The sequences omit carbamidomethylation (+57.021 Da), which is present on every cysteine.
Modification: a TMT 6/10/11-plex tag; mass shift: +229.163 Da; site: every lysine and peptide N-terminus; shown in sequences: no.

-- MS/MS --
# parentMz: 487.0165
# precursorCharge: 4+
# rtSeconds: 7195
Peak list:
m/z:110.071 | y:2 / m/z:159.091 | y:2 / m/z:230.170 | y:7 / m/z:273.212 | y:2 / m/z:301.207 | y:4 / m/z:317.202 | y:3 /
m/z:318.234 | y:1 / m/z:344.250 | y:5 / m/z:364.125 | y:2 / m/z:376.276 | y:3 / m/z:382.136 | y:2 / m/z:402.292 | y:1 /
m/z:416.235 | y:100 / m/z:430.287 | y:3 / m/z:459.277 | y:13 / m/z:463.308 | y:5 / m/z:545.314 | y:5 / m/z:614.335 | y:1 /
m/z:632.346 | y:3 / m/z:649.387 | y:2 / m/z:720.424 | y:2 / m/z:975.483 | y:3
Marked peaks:
ion	m/z
y1 +K	376.276
y2 +S	463.308
y3 +W	649.387
y4 +A	720.424
b1 +S	317.202
b2 +I	430.287
b3 +D	545.314
b4 +S	632.346
b7 +VED	975.483
b4-H2O	614.335
a2	402.292
internal EDH-H2O	364.125
internal EDH	382.136
immonium H	110.071
immonium W	159.091
intact tag	230.170
Sequences that fit:
  SIDSVEDHLAWSK (confidence 99%)
Molecular formula: C81[13C]8H139N19[15N]2O27 | Error: +0.5 ppm | Intensity explained: 27% | Observed mass: 1944.037 Da | Residues whose order the peaks leave open: V5-D7, H8-L9

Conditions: The biological source of the sample is Sus scrofa domesticus. The proteins were cleaved with trypsin. These are HCD spectra acquired on Orbitrap Fusion Lumos.